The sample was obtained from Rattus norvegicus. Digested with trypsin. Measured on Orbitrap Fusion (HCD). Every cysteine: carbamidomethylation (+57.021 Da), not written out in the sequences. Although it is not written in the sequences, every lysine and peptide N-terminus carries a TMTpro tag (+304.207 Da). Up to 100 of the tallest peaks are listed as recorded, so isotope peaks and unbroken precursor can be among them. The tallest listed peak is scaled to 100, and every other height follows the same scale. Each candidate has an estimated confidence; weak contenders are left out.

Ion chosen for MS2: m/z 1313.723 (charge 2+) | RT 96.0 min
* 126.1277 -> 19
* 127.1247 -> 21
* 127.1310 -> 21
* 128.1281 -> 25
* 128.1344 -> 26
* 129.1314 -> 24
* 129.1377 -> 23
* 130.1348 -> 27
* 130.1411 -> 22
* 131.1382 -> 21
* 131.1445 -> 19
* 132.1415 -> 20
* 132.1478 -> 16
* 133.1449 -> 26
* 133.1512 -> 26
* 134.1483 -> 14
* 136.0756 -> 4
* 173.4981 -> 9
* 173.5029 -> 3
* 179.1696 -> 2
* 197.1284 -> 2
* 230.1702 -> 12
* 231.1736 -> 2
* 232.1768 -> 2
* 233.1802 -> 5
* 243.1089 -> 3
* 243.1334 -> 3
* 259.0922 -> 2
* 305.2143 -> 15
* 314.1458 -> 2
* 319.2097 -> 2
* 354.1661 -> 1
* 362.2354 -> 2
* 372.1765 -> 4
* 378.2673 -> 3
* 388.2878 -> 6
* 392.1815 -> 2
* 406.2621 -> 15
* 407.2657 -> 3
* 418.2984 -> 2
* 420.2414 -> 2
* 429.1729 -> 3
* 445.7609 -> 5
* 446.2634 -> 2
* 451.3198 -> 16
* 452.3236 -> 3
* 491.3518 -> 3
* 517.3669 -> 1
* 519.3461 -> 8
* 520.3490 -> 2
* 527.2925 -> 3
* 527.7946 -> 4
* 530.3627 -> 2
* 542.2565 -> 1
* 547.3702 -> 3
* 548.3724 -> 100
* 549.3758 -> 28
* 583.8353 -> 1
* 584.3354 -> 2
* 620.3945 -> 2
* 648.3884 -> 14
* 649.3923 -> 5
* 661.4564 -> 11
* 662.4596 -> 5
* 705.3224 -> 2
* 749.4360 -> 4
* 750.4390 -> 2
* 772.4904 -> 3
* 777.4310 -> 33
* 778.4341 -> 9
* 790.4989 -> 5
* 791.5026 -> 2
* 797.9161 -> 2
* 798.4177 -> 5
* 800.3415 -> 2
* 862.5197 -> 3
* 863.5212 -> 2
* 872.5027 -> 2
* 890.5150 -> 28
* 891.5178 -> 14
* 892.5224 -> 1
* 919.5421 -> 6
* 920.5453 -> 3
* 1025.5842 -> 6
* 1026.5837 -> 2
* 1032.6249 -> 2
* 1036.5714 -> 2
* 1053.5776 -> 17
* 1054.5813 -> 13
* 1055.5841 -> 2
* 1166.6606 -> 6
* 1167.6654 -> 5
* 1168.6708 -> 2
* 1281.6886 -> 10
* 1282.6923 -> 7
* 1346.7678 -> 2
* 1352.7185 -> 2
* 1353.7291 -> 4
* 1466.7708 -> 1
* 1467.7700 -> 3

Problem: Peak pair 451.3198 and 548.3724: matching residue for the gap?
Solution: Difference 97.0526, in line with proline (P) (residue mass 97.0528).

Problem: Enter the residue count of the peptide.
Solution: It has 17 residues.

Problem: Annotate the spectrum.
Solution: 451.3198 (y1); 548.3724 (y2); 661.4564 (y3); 790.4989 (y4); 919.5421 (y5); 1032.6249 (y6); 406.2621 (b1); 519.3461 (b2); 648.3884 (b3); 777.4310 (b4); 890.5150 (b5); 1053.5776 (b6); 1166.6606 (b7); 1281.6886 (b8); 1352.7185 (b9); 1466.7708 (b10); 530.3627 (y2-H2O); 772.4904 (y4-H2O); 872.5027 (b5-H2O); 378.2673 (a1); 491.3518 (a2); 620.3945 (a3); 749.4360 (a4); 862.5197 (a5); 1025.5842 (a6); 243.1089 (int. NQ); 243.1334 (int. LE); 259.0922 (int. EE); 314.1458 (int. ANQ); 354.1661 (int. LEE-H2O); 372.1765 (int. LEE); 392.1815 (int. YLD); 429.1729 (int. DANQ); 136.0756 (imm. Y); 305.2143 (whole tag); 126.1277 (reporter ion); 127.1247 (reporter ion); 127.1310 (reporter ion); 128.1281 (reporter ion); 128.1344 (reporter ion); 129.1314 (reporter ion); 129.1377 (reporter ion); 130.1348 (reporter ion); 130.1411 (reporter ion); 131.1382 (reporter ion); 131.1445 (reporter ion); 132.1415 (reporter ion); 132.1478 (reporter ion); 133.1449 (reporter ion); 133.1512 (reporter ion); 134.1483 (reporter ion); 407.2657 (b1 isotope); 452.3236 (y1 isotope); 520.3490 (b2 isotope); 549.3758 (y2 isotope); 649.3923 (b3 isotope); 662.4596 (y3 isotope); 750.4390 (a4 isotope); 778.4341 (b4 isotope); 791.5026 (y4 isotope); 863.5212 (a5 isotope); 891.5178 (b5 isotope); 892.5224 (b5 2nd isotope); 920.5453 (y5 isotope); 1026.5837 (a6 isotope); 1054.5813 (b6 isotope); 1055.5841 (b6 2nd isotope); 1167.6654 (b7 isotope); 1168.6708 (b7 2nd isotope); 1282.6923 (b8 isotope); 1353.7291 (b9 isotope)

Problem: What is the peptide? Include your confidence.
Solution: TLEELYLDANQIEELPK [0.99]

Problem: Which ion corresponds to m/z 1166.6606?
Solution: m/z 1166.6606 = b7; the first 7 residues (TLEELYL), charge 1+.